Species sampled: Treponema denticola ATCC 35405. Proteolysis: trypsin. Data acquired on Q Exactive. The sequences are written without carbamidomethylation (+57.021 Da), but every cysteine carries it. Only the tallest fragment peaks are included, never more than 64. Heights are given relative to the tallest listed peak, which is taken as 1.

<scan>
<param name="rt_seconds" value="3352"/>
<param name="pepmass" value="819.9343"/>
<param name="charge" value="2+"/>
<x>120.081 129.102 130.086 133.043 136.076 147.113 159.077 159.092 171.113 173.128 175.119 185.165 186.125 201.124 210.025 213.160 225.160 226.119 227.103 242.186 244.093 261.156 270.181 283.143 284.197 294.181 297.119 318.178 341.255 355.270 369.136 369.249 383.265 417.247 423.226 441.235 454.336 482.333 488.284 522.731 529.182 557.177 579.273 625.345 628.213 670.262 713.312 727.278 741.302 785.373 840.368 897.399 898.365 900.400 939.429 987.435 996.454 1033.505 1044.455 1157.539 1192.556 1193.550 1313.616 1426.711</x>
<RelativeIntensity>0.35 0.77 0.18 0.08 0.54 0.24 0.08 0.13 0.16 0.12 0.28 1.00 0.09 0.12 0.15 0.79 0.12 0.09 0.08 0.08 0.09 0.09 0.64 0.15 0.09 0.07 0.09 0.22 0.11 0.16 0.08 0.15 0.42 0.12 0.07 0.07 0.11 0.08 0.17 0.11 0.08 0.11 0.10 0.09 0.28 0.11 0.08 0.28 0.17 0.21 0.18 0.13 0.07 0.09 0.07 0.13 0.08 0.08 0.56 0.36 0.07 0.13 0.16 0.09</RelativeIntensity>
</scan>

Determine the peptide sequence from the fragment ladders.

The uncharged mass of the precursor at m/z 819.9343 (2+) is 1637.854 Da.

Series: y; read from: C-terminus; start: water plus a proton (19.018):
y1 147.113: +128.095 = K
y2 261.156: +114.043 = N
y3 318.178: +57.022 = G
y4 417.247: +99.069 = V
y5 488.284: +71.037 = A
y6 625.345: +137.061 = H
y7 785.373: +160.028 = C(+57.02)
y8 900.400: +115.027 = D
y9 987.435: +87.035 = S
y10 1044.455: +57.020 = G
y11 1157.539: +113.084 = L/I
y13 1313.616: +156.077 = possibly G + V
y14 1426.711: +113.095 = L/I
Mass difference, last y ion to MH+: 212.15 = possibly L/I + V

b series (read from the N-terminus; start 1.007, a proton):
b2 213.160: +212.153 = possibly L/I + V
b4 383.265: +170.105 = possibly A + V, or G + L/I
b5 482.333: +99.068 = V

Given the precursor mass, the b ion at 383.265 and the y ion at 1313.616 break bonds that are 57.01 apart: G

These steps get as far as [gap 212.153]LGVLGSDCHAVGNK, leaving the gaps open. L = Leu or Ile.

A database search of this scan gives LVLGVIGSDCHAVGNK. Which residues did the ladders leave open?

LV weighs 212.152, for the gap of 212.153.
Its calculated mass is 1637.856 Da, and the precursor gives 1637.854.

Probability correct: 0.99
Labelled peaks:
m/z 129.102: y_1-18
m/z 130.086: y_1-17
m/z 133.043: Imm-C(cam)
m/z 147.113: y_1
m/z 171.113: internal-LG
m/z 185.165: a_2
m/z 213.160: b_2
m/z 261.156: y_2
m/z 270.181: internal-VLG
m/z 318.178: y_3
m/z 355.270: a_4
m/z 369.136: internal-CHA
m/z 369.249: internal-VLGV
m/z 383.265: b_4
m/z 417.247: y_4
m/z 454.336: a_5
m/z 482.333: b_5
m/z 488.284: y_5
m/z 522.731: y_10(2+)
m/z 579.273: y_11(2+)
m/z 625.345: y_6
m/z 785.373: y_7
m/z 900.400: y_8
m/z 987.435: y_9
m/z 1044.455: y_10
m/z 1157.539: y_11
m/z 1313.616: y_13
m/z 1426.711: y_14